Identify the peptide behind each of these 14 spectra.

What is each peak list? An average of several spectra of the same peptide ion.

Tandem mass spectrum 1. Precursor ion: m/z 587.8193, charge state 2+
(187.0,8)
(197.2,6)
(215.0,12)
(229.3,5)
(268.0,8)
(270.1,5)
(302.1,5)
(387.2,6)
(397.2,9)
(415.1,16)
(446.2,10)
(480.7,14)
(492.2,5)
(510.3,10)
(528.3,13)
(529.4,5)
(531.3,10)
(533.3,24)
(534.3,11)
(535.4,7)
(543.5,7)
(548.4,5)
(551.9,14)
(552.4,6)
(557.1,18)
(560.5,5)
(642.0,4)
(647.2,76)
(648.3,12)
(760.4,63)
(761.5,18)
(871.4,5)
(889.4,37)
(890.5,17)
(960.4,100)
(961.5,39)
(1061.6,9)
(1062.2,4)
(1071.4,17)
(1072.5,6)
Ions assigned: y4 = 446.2, y5 = 533.3, y6 = 647.2, y7 = 760.4, y8 = 889.4, y9 = 960.4, y9++ = 480.7, y10 = 1061.6, y10++ = 531.3, b2 = 215.0, b4 = 415.1, b5 = 528.3, b2-H2O = 197.2, b3-H2O = 268.0, b4-H2O = 397.2, b5-H2O = 510.3, a2 = 187.0, a4 = 387.2, b5 iso1 = 529.4, y5 iso1 = 534.3, y6 iso1 = 648.3, y7 iso1 = 761.5, y8 iso1 = 890.5, y9 iso1 = 961.5
Candidate: LTAEINSGLEK
Confidence: very strong
Next best: none
Elemental formula: C50H87N13O19
Stretches of unproven order: G8-K11

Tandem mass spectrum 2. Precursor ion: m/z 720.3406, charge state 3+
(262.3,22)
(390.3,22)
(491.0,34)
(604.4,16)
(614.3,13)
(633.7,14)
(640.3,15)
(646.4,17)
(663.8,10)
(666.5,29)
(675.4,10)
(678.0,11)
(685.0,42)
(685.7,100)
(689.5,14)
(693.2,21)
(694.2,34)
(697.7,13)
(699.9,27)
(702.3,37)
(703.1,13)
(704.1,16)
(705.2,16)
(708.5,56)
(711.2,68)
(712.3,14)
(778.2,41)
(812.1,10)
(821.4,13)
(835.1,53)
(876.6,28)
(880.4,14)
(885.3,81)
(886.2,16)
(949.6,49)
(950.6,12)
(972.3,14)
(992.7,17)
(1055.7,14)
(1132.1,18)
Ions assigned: y2 = 262.3, y3 = 390.3, y4 = 491.0, y5 = 604.4, b11++ = 640.3, b13++ = 778.2, b14++ = 835.1, b15++ = 885.3, b16++ = 949.6, b15-H2O++ = 876.6, y7 or y14++ = 880.4
Candidate: LTGQSQDLEC(+57.02)FFEITQSR
Confidence: strong
Next best: none
Elemental formula: C92H143N25O33S
Stretches of unproven order: L1-F11, F12-E13, S17-R18

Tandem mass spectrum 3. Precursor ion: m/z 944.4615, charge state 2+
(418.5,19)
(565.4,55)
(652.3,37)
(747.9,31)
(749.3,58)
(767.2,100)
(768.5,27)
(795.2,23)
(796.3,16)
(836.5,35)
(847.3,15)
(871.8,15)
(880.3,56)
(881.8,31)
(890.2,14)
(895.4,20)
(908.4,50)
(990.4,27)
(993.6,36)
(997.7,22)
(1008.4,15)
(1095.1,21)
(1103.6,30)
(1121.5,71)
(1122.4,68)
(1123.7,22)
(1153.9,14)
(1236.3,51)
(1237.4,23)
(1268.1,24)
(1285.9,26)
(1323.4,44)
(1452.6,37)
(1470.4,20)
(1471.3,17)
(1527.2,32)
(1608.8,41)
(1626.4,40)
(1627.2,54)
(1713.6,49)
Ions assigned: y5 = 565.4, y6 = 652.3, y7 = 767.2, y8 = 880.3, y9 = 993.6, y10 = 1122.4, y14++ = 836.5, b7 = 895.4, b8 = 1008.4, b9 = 1121.5, b10 = 1236.3, b11 = 1323.4, b12 = 1470.4, b14 = 1626.4, b15 = 1713.6, b8-H2O = 990.4, b12-H2O = 1452.6, b10 iso1 = 1237.4, b12 iso1 = 1471.3
Candidate: SEC(+57.02)LLYELLDSFGVSR
Confidence: very strong
Next best: none
Elemental formula: C83H130N20O28S
Stretches of unproven order: S1-E2, C3-Y6, G13-V14

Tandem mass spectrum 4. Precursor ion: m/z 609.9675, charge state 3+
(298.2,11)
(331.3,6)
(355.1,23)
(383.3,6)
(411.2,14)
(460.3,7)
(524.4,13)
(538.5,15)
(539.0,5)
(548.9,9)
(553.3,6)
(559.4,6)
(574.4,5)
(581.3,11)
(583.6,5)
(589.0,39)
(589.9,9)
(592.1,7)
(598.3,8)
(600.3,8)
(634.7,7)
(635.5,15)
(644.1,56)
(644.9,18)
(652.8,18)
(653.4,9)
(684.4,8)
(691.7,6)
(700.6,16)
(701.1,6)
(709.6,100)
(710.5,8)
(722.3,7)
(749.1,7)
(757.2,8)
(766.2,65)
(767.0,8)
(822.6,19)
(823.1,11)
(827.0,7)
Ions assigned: y4 = 538.5, y7 = 709.6, b5 = 559.4, b11++ = 589.0, b3-H2O = 331.3, y12++ or y6-NH3 = 635.5, y7 iso1 = 710.5
Candidate: SFNLPMIC(+57.02)VGGGGYTVR
Confidence: strong
Next best: none
Elemental formula: C80H126N22O23S2
Stretches of unproven order: S1-P5, M6-G10, Y14-R17

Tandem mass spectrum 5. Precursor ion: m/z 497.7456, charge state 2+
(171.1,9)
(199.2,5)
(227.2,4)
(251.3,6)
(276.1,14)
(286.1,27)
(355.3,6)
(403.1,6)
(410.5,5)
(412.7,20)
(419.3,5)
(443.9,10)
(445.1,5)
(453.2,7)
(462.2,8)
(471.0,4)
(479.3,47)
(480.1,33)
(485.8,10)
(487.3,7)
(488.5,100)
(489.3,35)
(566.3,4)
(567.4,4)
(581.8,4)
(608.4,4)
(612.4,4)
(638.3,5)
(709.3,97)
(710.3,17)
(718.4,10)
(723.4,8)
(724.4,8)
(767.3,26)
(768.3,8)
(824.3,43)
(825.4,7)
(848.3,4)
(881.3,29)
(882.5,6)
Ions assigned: y5 = 612.4, y6 = 709.3, y7 = 824.3, y7++ = 412.7, y8 = 881.3, b2 = 171.1, b3 = 286.1, b8 = 848.3, b6-H2O = 566.3, precursor-H2O++ = 488.5, y6 iso1 = 710.3, y7 iso1 = 825.4
Candidate: LGDPNSTYK
Confidence: very strong
Next best: none
Elemental formula: C43H67N11O16
Stretches of unproven order: N5-Y8

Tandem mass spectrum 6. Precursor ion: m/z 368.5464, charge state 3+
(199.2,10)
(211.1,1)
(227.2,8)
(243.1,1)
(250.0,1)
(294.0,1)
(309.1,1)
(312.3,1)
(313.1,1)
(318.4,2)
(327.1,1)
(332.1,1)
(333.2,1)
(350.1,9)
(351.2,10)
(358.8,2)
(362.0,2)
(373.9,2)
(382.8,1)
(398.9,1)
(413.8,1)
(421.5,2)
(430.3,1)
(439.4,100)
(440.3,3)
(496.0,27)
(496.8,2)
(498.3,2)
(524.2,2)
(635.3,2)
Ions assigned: y3 = 351.2, y5 = 635.3, y7++ = 439.4, y8++ = 496.0, b2 = 227.2, a2 = 199.2
Candidate: ILLEHFGFK
Confidence: very strong
Next best: none
Elemental formula: C55H82N12O12
Stretches of unproven order: L3-E4, H5-F6, G7-K9

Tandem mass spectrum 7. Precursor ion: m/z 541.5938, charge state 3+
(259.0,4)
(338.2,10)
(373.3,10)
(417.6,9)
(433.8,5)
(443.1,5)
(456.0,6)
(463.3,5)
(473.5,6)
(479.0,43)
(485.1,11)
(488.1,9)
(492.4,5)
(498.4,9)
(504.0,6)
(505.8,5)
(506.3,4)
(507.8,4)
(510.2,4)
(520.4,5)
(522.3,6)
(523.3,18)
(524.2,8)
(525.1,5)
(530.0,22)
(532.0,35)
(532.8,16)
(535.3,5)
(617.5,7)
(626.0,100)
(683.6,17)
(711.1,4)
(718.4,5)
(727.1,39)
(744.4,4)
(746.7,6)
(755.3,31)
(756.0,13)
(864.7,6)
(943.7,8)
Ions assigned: y4 = 522.3, y7++ = 463.3, y8++ = 520.4, y10++ = 626.0, y10+++ = 417.6, y11++ = 683.6, y12++ = 727.1, y12+++ = 485.1, y13++ = 755.3, b4 = 373.3
Candidate: LGSDPNNHEHYALR
Confidence: very strong
Next best: none
Elemental formula: C69H103N23O23
Stretches of unproven order: P5-N6, H8-H10, Y11-R14

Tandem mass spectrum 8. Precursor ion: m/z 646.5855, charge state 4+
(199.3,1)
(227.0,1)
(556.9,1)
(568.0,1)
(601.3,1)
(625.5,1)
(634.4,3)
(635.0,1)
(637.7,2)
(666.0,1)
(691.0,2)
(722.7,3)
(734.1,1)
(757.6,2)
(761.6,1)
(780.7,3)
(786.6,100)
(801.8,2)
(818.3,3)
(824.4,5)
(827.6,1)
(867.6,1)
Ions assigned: y12++ = 722.7, y18+++ = 691.0, y20+++ = 757.6, y21+++ = 786.6, y22+++ = 824.4
Candidate: IISAEGHDGFLLEFTQVNSHIQK
Confidence: strong
Next best: none
Elemental formula: C116H179N31O36
Stretches of unproven order: A4-E5, G6-L11, L12-K23

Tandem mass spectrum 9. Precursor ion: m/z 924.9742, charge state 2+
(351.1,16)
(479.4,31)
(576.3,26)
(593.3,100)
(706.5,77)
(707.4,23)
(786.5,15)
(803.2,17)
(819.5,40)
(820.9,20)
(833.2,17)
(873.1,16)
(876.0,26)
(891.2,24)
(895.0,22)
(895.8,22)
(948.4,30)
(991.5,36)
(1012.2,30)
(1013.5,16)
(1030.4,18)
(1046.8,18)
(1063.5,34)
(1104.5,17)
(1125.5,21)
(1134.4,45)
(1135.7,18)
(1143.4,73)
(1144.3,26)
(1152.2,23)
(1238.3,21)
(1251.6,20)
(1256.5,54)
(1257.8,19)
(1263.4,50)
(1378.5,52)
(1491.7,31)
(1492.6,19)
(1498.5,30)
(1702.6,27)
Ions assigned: y3 = 351.1, y4 = 479.4, y5 = 593.3, y6 = 706.5, y7 = 819.5, y8 = 948.4, y9 = 1063.5, y10 = 1134.4, y11 = 1263.4, y12 = 1378.5, y13 = 1491.7, y14++ = 803.2, b7 = 786.5, b9 = 1030.4, b10 = 1143.4, b11 = 1256.5, b13 = 1498.5, b15 = 1702.6, y5-NH3 = 576.3, b9-H2O = 1012.2, b10-H2O = 1125.5, y6 iso1 = 707.4, b10 iso1 = 1144.3, y13 iso1 = 1492.6
Candidate: MLILDEADELLNQGFK
Confidence: very strong
Next best: none
Elemental formula: C82H133N19O27S
Stretches of unproven order: M1-L2, G14-F15

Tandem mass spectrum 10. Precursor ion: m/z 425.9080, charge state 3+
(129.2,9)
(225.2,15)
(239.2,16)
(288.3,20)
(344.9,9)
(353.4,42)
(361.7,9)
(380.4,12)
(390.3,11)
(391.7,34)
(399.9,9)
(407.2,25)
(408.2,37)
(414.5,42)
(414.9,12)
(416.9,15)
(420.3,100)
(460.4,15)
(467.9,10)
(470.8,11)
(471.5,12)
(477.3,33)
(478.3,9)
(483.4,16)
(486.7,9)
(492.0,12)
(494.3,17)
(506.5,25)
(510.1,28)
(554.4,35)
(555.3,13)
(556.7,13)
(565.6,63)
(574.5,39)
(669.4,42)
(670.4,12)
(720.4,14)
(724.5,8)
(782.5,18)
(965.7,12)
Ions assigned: y3 = 407.2, y4 = 554.4, y5 = 669.4, y6 = 782.5, y6++ = 391.7, y7++ = 460.4, y8++ = 510.1, y9++ = 574.5, b4 = 494.3, b6++ = 361.7, b8++ = 492.0, b9++ = 565.6, y1-H2O = 129.2, y3-NH3 = 390.3, b4-NH3 = 477.3, precursor-H2O+++ = 420.3, b4-NH3 iso1 = 478.3, y4 iso1 = 555.3, y5 iso1 = 670.4
Candidate: KEVHLDFLFK
Confidence: very strong
Next best: none
Elemental formula: C62H94N14O15
Stretches of unproven order: none

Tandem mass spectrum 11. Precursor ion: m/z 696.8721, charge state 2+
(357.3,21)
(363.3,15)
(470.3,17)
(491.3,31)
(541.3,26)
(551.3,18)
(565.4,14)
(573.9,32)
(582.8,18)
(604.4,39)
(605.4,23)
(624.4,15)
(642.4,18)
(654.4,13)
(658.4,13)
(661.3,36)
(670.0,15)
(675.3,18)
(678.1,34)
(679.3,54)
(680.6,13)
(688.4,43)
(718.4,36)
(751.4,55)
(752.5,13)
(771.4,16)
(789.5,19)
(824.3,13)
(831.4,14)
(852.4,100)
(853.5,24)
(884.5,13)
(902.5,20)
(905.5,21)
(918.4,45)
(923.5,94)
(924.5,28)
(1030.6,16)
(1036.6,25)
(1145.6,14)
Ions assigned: y3 = 363.3, y4 = 491.3, y5 = 604.4, y6 = 751.4, y7 = 852.4, y8 = 923.5, y9 = 1036.6, y10++ = 582.8, b3 = 357.3, b4 = 470.3, b5 = 541.3, b6 = 642.4, b7 = 789.5, b8 = 902.5, b9 = 1030.6, b10 = 1145.6, y8-H2O = 905.5, b6-H2O = 624.4, b7-H2O = 771.4, b8-H2O = 884.5, y6 iso1 = 752.5, y7 iso1 = 853.5, y8 iso1 = 924.5
Candidate: LDQLATFLQDTK
Confidence: very strong
Next best: none
Elemental formula: C62H101N15O21
Stretches of unproven order: L1-D2, T11-K12

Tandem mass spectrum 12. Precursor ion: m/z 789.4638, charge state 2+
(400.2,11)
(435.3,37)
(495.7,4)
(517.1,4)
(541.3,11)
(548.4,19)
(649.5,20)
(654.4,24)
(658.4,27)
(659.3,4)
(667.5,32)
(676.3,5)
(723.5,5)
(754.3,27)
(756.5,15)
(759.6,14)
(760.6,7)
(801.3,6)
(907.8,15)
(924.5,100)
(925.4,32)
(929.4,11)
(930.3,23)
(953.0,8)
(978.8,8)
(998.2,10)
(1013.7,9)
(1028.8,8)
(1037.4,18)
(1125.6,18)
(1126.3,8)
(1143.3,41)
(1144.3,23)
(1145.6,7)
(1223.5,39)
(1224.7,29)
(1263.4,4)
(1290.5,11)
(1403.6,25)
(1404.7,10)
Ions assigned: y3 = 435.3, y4 = 548.4, y5 = 649.5, y7 = 924.5, y8 = 1037.4, y9 = 1223.5, y10++ = 676.3, b4 = 541.3, b5 = 654.4, b6 = 801.3, b7 = 929.4, b9 = 1143.3, b10 = 1290.5, b11 = 1403.6, y10-H2O++ = 667.5, b9-H2O = 1125.6, y7 iso1 = 925.4, b9 iso1 = 1144.3, y9 iso1 = 1224.7, b11 iso1 = 1404.7
Candidate: ILQWIFQTIFLR
Confidence: very strong
Next best: none
Elemental formula: C79H120N18O16
Stretches of unproven order: none

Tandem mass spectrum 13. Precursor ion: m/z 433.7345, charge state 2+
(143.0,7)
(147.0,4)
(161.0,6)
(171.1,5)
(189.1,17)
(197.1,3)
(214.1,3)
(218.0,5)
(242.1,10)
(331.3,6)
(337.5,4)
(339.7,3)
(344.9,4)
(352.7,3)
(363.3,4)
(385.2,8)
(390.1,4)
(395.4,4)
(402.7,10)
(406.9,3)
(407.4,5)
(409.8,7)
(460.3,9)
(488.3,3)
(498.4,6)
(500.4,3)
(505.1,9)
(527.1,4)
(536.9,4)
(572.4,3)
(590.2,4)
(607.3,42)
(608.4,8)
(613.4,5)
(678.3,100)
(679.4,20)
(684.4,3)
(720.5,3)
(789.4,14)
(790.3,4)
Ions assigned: y1 = 147.0, y2 = 218.0, y3 = 331.3, y4 = 460.3, y5 = 607.3, y6 = 678.3, b2 = 189.1, b4 = 407.4, b7 = 720.5, b2-H2O = 171.1, b3-H2O = 242.1, a2 = 161.0, y5 iso1 = 608.4, y6 iso1 = 679.4
Candidate: STAFEIAK
Confidence: very strong
Next best: none
Elemental formula: C39H63N9O13
Stretches of unproven order: S1-T2

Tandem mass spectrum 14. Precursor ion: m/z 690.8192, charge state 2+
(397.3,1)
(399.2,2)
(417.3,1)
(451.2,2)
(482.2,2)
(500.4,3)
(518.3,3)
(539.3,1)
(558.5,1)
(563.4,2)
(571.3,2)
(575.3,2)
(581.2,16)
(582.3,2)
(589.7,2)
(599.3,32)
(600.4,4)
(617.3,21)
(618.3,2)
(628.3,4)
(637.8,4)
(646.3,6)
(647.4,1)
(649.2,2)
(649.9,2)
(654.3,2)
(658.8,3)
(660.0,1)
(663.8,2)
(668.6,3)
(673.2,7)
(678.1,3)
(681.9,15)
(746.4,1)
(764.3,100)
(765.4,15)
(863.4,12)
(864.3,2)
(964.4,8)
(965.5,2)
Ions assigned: y3 = 451.2, y6 = 764.3, y7 = 863.4, y8 = 964.4, y10++ = 589.7, b5 = 518.3, b6 = 617.3, y5-H2O = 649.2, b4-H2O = 399.2, b6-H2O = 599.3, precursor-H2O++ = 681.9, b6-H2O iso1 = 600.4, b6 iso1 = 618.3, y6 iso1 = 765.4, y7 iso1 = 864.3, y8 iso1 = 965.5
Candidate: SDTLTVPTDEM(+15.99)R
Confidence: very strong
Next best: none
Elemental formula: C55H93N15O24S
Stretches of unproven order: S1-D2, T3-L4, P7-D9, E10-R12

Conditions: The sample derives from Schizosaccharomyces pombe. Frag. method: CID. The fragment scans are low resolution (about ±0.5 m/z).